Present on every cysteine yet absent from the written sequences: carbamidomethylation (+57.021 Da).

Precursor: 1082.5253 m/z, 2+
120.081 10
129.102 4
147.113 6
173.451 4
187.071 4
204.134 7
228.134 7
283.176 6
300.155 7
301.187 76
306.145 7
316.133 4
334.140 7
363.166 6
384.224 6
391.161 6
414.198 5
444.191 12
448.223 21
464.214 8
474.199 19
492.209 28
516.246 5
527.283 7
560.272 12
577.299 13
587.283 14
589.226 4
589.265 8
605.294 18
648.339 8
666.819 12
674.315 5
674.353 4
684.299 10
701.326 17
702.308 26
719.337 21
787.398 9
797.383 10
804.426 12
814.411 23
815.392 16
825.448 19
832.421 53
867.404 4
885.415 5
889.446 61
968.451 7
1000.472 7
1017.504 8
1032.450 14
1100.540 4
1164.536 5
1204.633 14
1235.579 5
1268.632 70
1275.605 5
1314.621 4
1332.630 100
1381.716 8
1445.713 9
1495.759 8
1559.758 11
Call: TGFGEINLPAM[+15.9949]QPGSSIM[+15.9949]PGK
Confidence: 0.99
PTMs: oxidation on M11 and oxidation on M18 | Calculated mass: 2163.0340 Da | Error: +0.9 ppm | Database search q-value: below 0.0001 | Neutral mass: 2163.036 Da | Residues the ladder does not order: T1-F3, P13-S15, S16-I17
Annotation: 120.081 = F immonium | 129.102 = y1-H2O | 147.113 = y1 | 187.071 = internal GE | 204.134 = y2 | 228.134 = internal IN | 283.176 = y3-H2O | 300.155 = internal GEI | 301.187 = y3 | 306.145 = b3 | 316.133 = internal PAM[+15.9949] | 334.140 = internal FGE | 363.166 = b4 | 384.224 = y4-CH4SO | 391.161 = internal GFGE | 414.198 = internal GEIN | 444.191 = internal PAM[+15.9949]Q | 448.223 = y4 | 464.214 = a5 | 474.199 = b5-H2O | 492.209 = b5 | 577.299 = a6 | 587.283 = b6-H2O | 589.265 = internal PGSSIM[+15.9949] | 605.294 = b6 | 648.339 = y6 | 666.819 = y13(2+) | 701.326 = b7-H2O | 702.308 = b7-NH3 | 719.337 = b7 | 804.426 = a8 | 814.411 = b8-H2O | 815.392 = b8-NH3 | 825.448 = y9-CH4SO | 832.421 = b8 | 889.446 = y9 | 1000.472 = y10-NH3 | 1017.504 = y10 | 1100.540 = y11-CH4SO | 1164.536 = y11 | 1235.579 = y12 | 1268.632 = y13-CH4SO | 1275.605 = b12 | 1314.621 = y13-H2O | 1332.630 = y13 | 1381.716 = y14-CH4SO | 1445.713 = y14 | 1495.759 = y15-CH4SO | 1559.758 = y15

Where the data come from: Species in the dataset: Sulfurospirillum multivorans and Sulfurospirillum cavolei NBRC 109482. The sample: material: cells; extract: crude extract, short SDS gel cleanup. Enzyme: trypsin. Which instrument and fragmentation? Orbitrap Fusion and HCD.